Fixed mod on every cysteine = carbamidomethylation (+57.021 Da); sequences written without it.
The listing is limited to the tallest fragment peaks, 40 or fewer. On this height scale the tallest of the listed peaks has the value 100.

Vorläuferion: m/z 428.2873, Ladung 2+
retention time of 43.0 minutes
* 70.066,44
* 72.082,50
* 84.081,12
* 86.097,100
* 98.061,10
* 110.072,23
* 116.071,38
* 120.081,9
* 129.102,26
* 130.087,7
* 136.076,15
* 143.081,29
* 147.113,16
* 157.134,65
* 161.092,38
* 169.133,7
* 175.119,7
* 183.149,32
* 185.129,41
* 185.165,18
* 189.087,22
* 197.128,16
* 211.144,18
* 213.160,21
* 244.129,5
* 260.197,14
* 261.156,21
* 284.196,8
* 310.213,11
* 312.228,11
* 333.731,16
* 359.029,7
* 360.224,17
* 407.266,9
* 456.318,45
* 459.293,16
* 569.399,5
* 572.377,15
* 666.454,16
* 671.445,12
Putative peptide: ALVIVVNK (0.99)
Mods: none
Elemental formula: C40H74N10O10
Theoretical neutral mass: 854.5589 Da
Backbone bonds with an ion: 6 of 7
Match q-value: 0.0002
Taxon: Myxococcus xanthus
Precursor neutral mass: 854.560 Da
Stretches of unproven order: A1-L2
Fragment annotation: {"imm. V": 72.082, "imm. K-NH3": 84.081, "imm. L/I": 86.097, "y1-H2O": 129.102, "y1-NH3": 130.087, "y1": 147.113, "a2": 157.134, "b2": 185.129, "int(LV-CO)": 185.165, "int(LV)": 213.160, "y2-NH3": 244.129, "y2": 261.156, "b3": 284.196, "int(VIV)": 312.228, "y3": 360.224, "y4": 459.293, "y5": 572.377, "y6": 671.445}

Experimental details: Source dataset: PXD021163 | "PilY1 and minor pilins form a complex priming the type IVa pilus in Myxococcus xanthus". Sample from Myxococcus xanthus DK 1622. Conditions of this sample: strain: DK1622 derivative. The proteins were cleaved with trypsin. Spectra from Q Exactive.